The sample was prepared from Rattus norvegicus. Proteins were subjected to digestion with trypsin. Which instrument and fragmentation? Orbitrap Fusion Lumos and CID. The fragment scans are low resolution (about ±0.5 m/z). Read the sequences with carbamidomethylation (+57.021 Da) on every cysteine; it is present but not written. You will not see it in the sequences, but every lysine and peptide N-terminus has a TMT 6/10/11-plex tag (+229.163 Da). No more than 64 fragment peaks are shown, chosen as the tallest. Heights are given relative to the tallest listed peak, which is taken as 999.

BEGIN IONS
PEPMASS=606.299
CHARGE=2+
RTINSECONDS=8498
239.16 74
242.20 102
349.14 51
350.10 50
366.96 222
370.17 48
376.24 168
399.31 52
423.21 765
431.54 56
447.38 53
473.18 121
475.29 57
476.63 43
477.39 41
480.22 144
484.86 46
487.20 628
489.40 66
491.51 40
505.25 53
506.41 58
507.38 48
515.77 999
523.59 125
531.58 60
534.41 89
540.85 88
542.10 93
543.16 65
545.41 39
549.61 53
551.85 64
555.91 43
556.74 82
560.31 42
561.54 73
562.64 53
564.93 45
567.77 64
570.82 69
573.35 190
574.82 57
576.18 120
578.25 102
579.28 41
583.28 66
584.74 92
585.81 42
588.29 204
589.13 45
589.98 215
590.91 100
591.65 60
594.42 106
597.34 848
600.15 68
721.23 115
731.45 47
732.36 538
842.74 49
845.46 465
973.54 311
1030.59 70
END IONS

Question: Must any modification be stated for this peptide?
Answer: No, there is none to report.

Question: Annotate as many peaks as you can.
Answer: 239.16: y2, 480.22: y4, 473.18: b3, 732.36: b5, 845.46: b6, 973.54: b7, 1030.59: b8, 349.14: y3-H2O, 597.34: parent-H2O^2+

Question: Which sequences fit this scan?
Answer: DAGMQLQGY
Posterior probability: 99%